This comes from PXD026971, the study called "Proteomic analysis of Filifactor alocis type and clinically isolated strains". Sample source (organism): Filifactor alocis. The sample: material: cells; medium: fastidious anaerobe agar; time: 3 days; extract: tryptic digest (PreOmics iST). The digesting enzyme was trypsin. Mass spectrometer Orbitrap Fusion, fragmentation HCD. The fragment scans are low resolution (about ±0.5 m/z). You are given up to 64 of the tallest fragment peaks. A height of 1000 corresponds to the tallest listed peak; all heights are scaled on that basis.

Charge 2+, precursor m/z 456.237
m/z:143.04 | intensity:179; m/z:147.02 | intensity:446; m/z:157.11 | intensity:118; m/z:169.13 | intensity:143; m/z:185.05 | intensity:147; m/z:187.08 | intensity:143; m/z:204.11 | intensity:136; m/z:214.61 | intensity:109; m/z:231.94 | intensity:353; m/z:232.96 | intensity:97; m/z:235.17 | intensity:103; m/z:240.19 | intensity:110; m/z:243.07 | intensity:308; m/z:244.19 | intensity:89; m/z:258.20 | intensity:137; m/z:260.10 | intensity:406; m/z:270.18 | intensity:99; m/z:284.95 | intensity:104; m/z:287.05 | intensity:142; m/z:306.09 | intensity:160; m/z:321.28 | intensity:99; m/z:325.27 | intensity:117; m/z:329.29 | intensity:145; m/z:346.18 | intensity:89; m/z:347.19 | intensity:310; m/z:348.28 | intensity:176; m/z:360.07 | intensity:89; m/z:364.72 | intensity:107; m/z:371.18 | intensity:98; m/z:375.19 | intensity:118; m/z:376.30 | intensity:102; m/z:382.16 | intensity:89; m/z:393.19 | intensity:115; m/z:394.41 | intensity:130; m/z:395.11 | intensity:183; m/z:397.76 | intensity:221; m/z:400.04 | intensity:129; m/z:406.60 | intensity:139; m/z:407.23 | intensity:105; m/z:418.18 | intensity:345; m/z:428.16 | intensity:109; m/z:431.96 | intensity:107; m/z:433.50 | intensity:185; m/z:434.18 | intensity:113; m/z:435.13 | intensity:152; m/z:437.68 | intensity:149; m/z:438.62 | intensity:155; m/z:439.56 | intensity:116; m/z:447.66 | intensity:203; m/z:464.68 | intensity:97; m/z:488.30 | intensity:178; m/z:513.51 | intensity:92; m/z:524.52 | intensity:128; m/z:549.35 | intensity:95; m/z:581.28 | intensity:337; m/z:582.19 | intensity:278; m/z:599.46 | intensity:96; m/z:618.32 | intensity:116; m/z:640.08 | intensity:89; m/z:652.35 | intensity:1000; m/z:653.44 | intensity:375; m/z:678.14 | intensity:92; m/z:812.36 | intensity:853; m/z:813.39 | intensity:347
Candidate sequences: {"VC(+57.02)AYASLK": "almost certain"}
PTMs: carbamidomethylation on C2 | Molecular formula: C40H66N10O12S | Calculated mass: 910.4582 Da | Explained intensity: 40% | Protein match: M18 family aminopeptidase (HMPREF0389_00449, D6GS92) | Observed mass: 910.459 Da
Fragment assignments: y1 at 147.02, a2 at 231.94, b2 or y2 at 260.10, y3 at 347.19, y4 at 418.18, y5 at 581.28, y6 at 652.35, y6 M+1 at 653.44, y7 at 812.36, y7 M+1 at 813.39